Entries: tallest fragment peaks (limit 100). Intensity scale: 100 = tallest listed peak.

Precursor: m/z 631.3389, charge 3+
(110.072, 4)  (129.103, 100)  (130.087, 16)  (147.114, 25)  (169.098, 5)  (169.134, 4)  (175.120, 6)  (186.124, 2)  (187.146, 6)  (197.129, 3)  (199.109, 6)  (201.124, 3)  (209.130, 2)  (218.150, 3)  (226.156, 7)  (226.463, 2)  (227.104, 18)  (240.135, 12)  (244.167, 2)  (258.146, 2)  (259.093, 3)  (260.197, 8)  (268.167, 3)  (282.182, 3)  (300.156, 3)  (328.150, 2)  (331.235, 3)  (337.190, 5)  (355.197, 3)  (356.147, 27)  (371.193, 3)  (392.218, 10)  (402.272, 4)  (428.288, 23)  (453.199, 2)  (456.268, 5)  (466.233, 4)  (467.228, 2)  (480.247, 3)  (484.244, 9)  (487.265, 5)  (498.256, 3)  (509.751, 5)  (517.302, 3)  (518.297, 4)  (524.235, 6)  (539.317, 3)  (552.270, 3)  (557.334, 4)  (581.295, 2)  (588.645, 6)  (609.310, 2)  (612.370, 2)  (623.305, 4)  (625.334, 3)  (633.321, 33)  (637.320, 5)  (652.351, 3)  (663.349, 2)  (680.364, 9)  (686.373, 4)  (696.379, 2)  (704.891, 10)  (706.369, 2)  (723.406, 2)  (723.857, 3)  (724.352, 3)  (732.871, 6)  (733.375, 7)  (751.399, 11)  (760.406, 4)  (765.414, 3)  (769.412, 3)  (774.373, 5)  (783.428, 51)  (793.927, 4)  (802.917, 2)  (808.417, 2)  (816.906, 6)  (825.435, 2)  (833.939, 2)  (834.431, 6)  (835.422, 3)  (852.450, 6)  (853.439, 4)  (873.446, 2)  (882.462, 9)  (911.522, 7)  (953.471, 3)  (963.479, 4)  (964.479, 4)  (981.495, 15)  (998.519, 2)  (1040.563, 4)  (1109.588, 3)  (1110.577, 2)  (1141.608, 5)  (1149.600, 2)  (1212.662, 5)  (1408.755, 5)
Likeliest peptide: KPEEPVATEKPEEPAIK
Estimated confidence: 0.99
Chemical formula: C84H138N20O29
Calculated mass: 1890.9939 Da
Explained intensity: 80%
Bonds covered: 16 of 16
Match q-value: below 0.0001
Order not fixed by the main ion series: none
Fragment matches:
- 129.10: y1-18
- 130.09: y1-17
- 147.11: y1
- 169.10: b3-18(2+)
- 169.13: internal PV-28
- 197.13: internal PV
- 199.11: internal PE-28
- 209.13: b2-17
- 226.16: b2
- 227.10: internal PE
- 240.14: internal EK-18
- 258.15: internal EK
- 259.09: internal EE
- 260.20: y2
- 268.17: internal PVA
- 282.18: internal PAI
- 331.24: y3
- 337.19: b3-18
- 355.20: b3
- 356.15: internal PEE
- 392.22: y7(2+)
- 428.29: y4
- 453.20: internal PEEP
- 456.27: y8(2+)
- 466.23: b4-18
- 484.24: b4
- 498.26: internal PVATE
- 524.24: internal PEEPA
- 539.32: y5-18
- 552.27: internal PEEPV
- 557.33: y5
- 581.30: b5
- 588.65: y16(3+)
- 623.31: internal PEEPVA
- 625.33: parent-18(3+)
- 637.32: internal PEEPAI
- 680.36: b6
- 686.37: y6
- 696.38: y13-17(2+)
- 704.89: y13(2+)
- 723.41: a7
- 723.86: b13-18(2+)
- 724.35: b13-17(2+)
- 732.87: b13(2+)
- 733.38: b13(2+) isotope
- 751.40: b7
- 760.41: y14-18(2+)
- 765.41: y7-18
- 769.41: y14(2+)
- 783.43: y7
- 816.91: b15(2+)
- 833.94: y15(2+)
- 834.43: b8-18
- 835.42: b8-17
- 852.45: b8
- 873.45: b16(2+)
- 882.46: y16(2+)
- 911.52: y8
- 963.48: b9-18
- 964.48: b9-17
- 981.50: b9
- 1040.56: y9
- 1109.59: b10
- 1141.61: y10
- 1212.66: y11
- 1408.76: y13

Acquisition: Cleaved with trypsin. These are HCD spectra.